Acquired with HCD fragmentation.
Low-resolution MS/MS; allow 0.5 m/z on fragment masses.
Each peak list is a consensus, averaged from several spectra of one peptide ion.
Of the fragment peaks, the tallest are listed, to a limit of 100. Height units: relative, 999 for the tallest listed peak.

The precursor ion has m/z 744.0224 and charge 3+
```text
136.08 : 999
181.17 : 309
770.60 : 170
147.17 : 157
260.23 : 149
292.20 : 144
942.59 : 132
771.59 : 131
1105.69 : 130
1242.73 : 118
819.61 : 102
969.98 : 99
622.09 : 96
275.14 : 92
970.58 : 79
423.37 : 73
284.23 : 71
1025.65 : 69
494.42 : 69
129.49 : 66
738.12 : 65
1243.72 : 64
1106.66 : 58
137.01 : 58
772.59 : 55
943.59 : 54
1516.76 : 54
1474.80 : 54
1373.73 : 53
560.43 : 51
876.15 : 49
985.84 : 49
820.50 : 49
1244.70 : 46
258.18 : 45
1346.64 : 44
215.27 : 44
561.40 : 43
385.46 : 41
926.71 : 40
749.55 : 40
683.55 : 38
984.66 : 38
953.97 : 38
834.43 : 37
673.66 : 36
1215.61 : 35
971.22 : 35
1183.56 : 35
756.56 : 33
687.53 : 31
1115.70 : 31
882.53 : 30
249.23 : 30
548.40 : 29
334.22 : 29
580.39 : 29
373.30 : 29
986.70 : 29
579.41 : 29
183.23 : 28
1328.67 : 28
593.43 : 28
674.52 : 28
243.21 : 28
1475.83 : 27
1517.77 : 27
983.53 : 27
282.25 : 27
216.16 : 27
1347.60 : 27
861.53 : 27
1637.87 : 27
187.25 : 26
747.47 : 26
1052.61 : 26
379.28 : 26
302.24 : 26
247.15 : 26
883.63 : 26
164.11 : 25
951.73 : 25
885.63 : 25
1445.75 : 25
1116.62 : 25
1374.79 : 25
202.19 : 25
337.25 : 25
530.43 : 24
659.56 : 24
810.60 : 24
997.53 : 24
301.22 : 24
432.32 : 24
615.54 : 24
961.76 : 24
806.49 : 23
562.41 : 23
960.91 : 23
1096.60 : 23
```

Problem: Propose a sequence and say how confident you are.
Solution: YQSTLYTMHYGEYVAYLK
ID confidence: very strong

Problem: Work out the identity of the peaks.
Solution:
  147.17 y1
  260.23 y2
  423.37 y3
  494.42 y4
  885.63 y7
  942.59 y8
  1105.69 y9
  1242.73 y10
  622.09 y10++
  1373.73 y11
  687.53 y11++
  876.15 y14++
  926.71 y15++
  969.98 y16++
  292.20 b2
  379.28 b3
  275.14 b2-NH3
  181.17 b3-H2O++
  1328.67 b11-NH3
  819.61 y13++ or b13++
  136.08 Imm-Y
  943.59 y8 isotope
  1106.66 y9 isotope
  1243.72 y10 isotope
  1374.79 y11 isotope

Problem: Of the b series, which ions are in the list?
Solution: b2 and b3.

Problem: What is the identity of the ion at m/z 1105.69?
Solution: The peak at m/z 1105.69 is y9: the last 9 residues (YGEYVAYLK), charge 1+.

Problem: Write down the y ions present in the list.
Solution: y1, y2, y3, y4, y7, y8, y9, y10, y11, y14, y15 and y16.